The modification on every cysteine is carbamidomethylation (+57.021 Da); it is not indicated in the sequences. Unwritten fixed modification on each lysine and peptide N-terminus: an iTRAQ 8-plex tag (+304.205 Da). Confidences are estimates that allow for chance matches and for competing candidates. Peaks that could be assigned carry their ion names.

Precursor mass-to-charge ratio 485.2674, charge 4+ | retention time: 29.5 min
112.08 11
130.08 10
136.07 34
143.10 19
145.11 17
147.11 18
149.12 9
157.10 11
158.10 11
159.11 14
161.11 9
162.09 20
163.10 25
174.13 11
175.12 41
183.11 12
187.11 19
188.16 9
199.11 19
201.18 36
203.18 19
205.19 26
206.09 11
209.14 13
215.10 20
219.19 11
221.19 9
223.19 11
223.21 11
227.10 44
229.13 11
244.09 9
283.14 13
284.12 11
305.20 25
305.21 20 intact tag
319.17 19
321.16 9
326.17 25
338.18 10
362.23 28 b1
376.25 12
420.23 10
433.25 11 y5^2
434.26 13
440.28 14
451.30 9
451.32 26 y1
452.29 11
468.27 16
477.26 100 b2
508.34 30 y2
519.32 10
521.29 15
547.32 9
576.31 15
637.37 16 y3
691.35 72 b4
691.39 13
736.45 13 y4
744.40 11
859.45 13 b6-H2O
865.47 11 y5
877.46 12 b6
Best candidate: GDVDVSVPEVEGK (prob. 99%)
PTMs: only the fixed ones
Chemical formula: C70[13C]14H140N20[15N]2O29
Monoisotopic mass: 1937.0567 Da
Error: -8.3 ppm
Source protein: AHNAK nucleoprotein (AHNAK, A0ABI8ARF9)
Position in protein: 2258-2270
Protein's organism: Felis catus
Measured neutral mass: 1937.040 Da

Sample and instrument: Organism(s): Felis catus. Peptides were produced with trypsin as the protease. Run on TripleTOF 5600.